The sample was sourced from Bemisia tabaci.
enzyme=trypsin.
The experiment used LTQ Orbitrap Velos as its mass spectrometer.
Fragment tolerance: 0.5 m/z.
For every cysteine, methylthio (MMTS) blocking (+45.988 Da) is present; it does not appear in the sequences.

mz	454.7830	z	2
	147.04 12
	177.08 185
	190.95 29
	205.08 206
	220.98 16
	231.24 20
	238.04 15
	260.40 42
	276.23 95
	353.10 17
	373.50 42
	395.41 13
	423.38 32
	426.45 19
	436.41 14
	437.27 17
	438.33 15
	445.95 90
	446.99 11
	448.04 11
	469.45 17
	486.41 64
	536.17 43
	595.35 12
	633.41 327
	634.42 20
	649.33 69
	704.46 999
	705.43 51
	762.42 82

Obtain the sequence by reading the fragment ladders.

The precursor sits at m/z 454.7830 with charge 2+, so the neutral mass is 907.551 Da.

y-ion ladder, read starting at the C-terminus, from H2O plus a proton (19.018):
y2 260.40: +241.38 = a gap that may be K/Q + L/I (this step gives no order)
y3 373.50: +113.10 = L/I
y4 486.41: +112.91 = L/I
y5 633.41: +147.00 = F
y6 704.46: +71.05 = A
Gap from the last y ion to MH+: 204.10 = a gap that may be F + G, or G + M(+15.99) (this step gives no order)

b-ion series, N-terminus onward, starting at 1.007 (a proton):
b2 205.08: +204.07 = a gap that may be F + G, or G + M(+15.99) (this step gives no order)
b3 276.23: +71.15 = A
b4 423.38: +147.15 = F
b5 536.17: +112.79 = L/I
b6 649.33: +113.16 = L/I
b7 762.42: +113.09 = L/I
Whole peptide (MH+, less water) minus the last b ion: 128.13 = K/Q

Together the steps give [204.07]AFLLL(K/Q), with each open stretch written as its mass. I and L are not distinguished.

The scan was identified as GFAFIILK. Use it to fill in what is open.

The gap of 204.07 is GF, calculated 204.090.
The peptide's calculated mass is 907.553 Da.

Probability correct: 0.99
Annotation:
260.40 y2
373.50 y3
486.41 y4
633.41 y5
704.46 y6
205.08 b2
276.23 b3
423.38 b4
536.17 b5
649.33 b6
762.42 b7
177.08 a2
445.95 parent-H2O^2+
634.42 y5 isotope
705.43 y6 isotope